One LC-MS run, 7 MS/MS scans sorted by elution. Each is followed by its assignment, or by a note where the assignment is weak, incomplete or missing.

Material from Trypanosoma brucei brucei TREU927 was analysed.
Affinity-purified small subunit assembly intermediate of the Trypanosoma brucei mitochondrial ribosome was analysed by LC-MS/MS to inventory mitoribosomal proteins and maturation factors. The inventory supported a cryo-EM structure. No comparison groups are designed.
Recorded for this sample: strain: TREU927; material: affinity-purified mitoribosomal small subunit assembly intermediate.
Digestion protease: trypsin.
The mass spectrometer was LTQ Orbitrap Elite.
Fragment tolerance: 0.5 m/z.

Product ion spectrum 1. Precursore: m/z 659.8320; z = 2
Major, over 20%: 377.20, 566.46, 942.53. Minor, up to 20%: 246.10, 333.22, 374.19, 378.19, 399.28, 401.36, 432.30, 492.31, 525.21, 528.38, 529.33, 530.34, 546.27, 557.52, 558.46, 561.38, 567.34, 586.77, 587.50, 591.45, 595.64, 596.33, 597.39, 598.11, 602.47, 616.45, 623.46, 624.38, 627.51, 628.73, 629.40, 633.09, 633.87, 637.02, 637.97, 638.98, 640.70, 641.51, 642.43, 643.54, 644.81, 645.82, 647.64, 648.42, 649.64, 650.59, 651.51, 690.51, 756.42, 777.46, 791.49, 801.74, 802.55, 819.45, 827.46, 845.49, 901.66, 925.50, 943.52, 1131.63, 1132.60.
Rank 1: RLEEEVAN[Deamidated]TTR (secure)
Theoretical neutral mass: 1317.6525 Da | Intensity explained: 21% | Bond coverage: 5 of 10 | Residues the ladder does not order: R1-E3, E5-V6, T9-R11
Annotation: 942.53 (b8), 377.20 (y3), 650.59 (parent-H2O(2+)), 943.52 (b8 isotope), 827.46 (b7), 378.19 (y3 isotope), 528.38 (b4), 546.27 (y5-NH3), 492.31 (y4), 399.28 (b3), 791.49 (y7), 925.50 (b8-NH3), 756.42 (b6)

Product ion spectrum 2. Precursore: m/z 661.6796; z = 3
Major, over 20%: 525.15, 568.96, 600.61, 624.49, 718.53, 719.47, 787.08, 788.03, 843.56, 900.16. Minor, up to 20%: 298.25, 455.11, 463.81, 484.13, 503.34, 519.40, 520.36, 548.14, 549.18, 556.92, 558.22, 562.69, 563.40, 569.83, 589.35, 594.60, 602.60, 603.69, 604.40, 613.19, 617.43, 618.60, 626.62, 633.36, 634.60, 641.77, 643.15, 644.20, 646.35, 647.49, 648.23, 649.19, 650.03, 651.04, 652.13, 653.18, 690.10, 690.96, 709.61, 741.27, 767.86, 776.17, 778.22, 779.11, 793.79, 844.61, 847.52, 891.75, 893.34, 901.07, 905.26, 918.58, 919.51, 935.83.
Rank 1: LALLHGLEPVANETAQER, carrying a sodium ion in place of a proton (+21.982 Da) at an undetermined site (probable)
Annotation: 787.08 (y14(2+)), 718.53 (b7 or y13(2+)), 600.61 (y16(3+)), 568.96 (b11(2+)), 843.56 (y15(2+)), 900.16 (y16(2+)), 298.25 (b3), 604.40 (y5), 847.52 (y7), 633.36 (y11(2+)), 562.69 (y15(3+)), 503.34 (y4), 918.58 (y8)

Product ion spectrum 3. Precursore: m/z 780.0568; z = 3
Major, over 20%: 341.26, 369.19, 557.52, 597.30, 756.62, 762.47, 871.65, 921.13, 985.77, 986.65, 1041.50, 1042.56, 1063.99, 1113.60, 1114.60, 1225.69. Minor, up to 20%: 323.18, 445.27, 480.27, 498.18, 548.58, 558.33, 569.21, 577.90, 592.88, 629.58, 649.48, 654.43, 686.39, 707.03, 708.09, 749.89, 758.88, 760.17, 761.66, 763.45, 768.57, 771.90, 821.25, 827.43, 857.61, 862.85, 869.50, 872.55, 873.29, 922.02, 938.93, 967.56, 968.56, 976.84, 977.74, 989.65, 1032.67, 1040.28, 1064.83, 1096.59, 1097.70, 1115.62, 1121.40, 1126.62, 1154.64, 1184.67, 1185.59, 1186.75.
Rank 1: PDGVEVTEVDIAPFNTHEQIK (secure)
Theoretical neutral mass: 2337.1489 Da | Intensity explained: 65% | Bond coverage: 14 of 20 | Residues the ladder does not order: G3-V4, P13-F14, N15-T16, H17-Q19, I20-K21
Annotation: 985.77 (y17(2+)), 1113.60 (y9), 557.52 (y9(2+)), 871.65 (y15(2+)), 921.13 (y16(2+)), 1114.60 (y9 isotope), 1063.99 (y19(2+)), 1041.50 (b10), 756.62 (y13(2+)), 597.30 (b6), 1225.69 (b12), 369.19 (b4), 1042.56 (b10 isotope), 592.88 (y10(2+)), 649.48 (y11(2+)), 1184.67 (y10), 707.03 (y12(2+)), 1121.40 (y20(2+)), 827.43 (b8), 869.50 (y7), 821.25 (y14(2+)), 1185.59 (y10 isotope), 498.18 (b5), 577.90 (b11(2+)), 1154.64 (b11), 654.43 (y5), 1096.59 (b20(2+) or y9-NH3), 480.27 (b5-H2O), 1040.28 (b19(2+))

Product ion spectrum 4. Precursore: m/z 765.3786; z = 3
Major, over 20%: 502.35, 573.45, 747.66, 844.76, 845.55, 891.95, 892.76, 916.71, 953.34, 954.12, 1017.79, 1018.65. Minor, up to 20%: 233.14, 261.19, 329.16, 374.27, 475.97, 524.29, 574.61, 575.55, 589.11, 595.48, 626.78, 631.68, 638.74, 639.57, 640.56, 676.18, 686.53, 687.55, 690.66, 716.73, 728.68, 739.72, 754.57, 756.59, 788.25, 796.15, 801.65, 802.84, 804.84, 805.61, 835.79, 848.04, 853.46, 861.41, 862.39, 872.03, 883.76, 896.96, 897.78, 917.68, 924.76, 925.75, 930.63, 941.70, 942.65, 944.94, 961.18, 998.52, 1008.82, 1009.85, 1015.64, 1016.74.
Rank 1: no confident match

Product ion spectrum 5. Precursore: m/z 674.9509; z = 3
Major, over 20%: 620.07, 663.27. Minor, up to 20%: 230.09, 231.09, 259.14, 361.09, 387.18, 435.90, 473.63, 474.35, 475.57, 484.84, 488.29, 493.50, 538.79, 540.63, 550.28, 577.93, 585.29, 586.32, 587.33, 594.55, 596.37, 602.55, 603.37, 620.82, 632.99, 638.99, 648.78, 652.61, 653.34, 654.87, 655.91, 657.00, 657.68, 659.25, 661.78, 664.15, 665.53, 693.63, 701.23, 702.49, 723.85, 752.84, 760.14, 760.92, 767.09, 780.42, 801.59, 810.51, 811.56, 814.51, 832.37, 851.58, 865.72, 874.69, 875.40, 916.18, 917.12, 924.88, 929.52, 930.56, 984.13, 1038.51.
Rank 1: QFQTDVIDMAC[Carbamidomethyl]AMLGER + a calcium ion in place of two protons (+37.947 Da) (site open) (probable)
Annotation: 620.07 (b5), 810.51 (y14(2+)), 916.18 (b16-H2O(2+)), 596.37 (y10(2+)), 760.14 (y13(2+)), 387.18 (b3-NH3), 1038.51 (y9), 832.37 (b7), 474.35 (y4), 361.09 (y3), 259.14 (b2-NH3)

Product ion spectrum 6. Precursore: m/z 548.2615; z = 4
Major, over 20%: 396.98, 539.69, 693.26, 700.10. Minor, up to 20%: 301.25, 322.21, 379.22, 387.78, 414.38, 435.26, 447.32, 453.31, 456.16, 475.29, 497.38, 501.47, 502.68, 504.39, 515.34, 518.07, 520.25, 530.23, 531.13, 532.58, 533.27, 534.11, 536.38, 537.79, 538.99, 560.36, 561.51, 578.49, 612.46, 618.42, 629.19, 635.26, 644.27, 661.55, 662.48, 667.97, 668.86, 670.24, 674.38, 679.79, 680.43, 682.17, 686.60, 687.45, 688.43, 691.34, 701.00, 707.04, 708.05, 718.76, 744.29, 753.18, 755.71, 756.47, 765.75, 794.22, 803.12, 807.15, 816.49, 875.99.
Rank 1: LGWTDLFTTIPDMTYHIK + a calcium ion in place of two protons (+37.947 Da) (site open) (probable)
Annotation: 700.10 (b12(2+)), 693.26 (y17(3+)), 629.19 (y10(2+)), 661.55 (y5), 560.36 (y4), 679.79 (y11(2+)), 674.38 (y16(3+)), 578.49 (y9(2+) or y14(3+)), 753.18 (y12(2+)), 765.75 (b13(2+)), 561.51 (y4 isotope)

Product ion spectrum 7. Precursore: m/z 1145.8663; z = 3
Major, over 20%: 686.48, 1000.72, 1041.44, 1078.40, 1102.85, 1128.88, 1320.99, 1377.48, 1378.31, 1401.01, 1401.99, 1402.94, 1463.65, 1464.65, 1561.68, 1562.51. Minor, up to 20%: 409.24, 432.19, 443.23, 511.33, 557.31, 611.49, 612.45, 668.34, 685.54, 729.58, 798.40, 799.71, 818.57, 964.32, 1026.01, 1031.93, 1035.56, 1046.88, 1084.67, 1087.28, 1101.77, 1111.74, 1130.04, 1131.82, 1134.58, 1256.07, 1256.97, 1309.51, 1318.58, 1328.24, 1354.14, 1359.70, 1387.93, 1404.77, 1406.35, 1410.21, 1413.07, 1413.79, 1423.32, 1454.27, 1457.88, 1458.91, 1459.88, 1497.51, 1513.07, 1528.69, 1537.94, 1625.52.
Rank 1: EGQPVTALEAEEMYYSSAGPAMAQVLEESVVK plus a sodium ion in place of a proton (+21.982 Da), site not determined (uncertain)
Annotation: 1561.68 (y29(2+)), 1463.65 (y27(2+)), 1377.48 (y25(2+)), 1320.99 (y24(2+)), 1102.85 (b21(2+)), 1401.01 (y13), 1457.88 (y14), 1413.07 (y26(2+)), 1101.77 (y10), 1256.07 (y23(2+)), 1625.52 (y30(2+)), 1513.07 (y28(2+)), 729.58 (y14(2+)), 1084.67 (y10-NH3), 1458.91 (y14 isotope), 511.33 (b5), 612.45 (b6)